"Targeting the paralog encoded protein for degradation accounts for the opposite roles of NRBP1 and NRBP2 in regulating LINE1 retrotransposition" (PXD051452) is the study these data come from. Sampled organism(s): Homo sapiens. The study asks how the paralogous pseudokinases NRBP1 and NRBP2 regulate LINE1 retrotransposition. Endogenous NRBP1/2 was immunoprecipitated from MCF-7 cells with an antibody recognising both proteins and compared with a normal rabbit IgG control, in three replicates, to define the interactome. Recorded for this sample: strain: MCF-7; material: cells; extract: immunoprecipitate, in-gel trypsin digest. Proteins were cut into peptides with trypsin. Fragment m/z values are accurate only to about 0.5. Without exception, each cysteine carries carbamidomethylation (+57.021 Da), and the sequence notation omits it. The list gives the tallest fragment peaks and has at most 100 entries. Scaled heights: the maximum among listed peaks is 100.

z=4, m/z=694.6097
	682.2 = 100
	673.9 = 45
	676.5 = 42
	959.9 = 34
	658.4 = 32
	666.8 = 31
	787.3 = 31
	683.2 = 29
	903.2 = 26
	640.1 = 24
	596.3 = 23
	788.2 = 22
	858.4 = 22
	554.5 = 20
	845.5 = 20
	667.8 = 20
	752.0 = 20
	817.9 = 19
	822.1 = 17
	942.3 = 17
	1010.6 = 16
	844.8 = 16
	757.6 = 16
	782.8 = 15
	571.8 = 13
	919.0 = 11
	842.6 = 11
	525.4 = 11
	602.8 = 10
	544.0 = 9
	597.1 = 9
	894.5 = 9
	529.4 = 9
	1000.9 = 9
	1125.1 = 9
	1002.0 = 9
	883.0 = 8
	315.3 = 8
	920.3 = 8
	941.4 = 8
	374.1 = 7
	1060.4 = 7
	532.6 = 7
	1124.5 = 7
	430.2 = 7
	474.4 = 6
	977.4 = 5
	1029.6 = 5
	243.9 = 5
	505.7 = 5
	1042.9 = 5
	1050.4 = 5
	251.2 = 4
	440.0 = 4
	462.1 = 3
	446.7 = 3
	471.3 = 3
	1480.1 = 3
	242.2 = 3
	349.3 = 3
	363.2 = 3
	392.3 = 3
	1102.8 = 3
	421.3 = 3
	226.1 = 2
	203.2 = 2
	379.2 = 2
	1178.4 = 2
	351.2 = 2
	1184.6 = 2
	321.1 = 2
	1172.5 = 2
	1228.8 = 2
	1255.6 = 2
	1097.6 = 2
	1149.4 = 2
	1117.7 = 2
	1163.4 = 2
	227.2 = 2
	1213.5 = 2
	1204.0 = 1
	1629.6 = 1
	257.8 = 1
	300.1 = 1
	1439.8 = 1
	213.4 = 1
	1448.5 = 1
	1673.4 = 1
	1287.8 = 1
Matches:
1. [Delta:H(2)C(2)]-NHEEEVKGLQAQIASSGLTVEVDAPK | doubtful
Observed mass: 2774.410 Da
Fragment matches:
y2-H2O+	226.1
y3+	315.3
b7++	446.7
b14+++	525.4
y5+	529.4
b15+++	554.5
b18+++	640.1
y6+	658.4
b19+++	673.9
b13++	752.0
y7+	757.6
b22+++	782.8
b14++	787.3
b15-H2O++	822.1
y8+	858.4
b17++	903.2
y19++	942.3
b18++	959.9
b21++	1124.5
b10-H2O+	1172.5
y12-H2O+	1184.6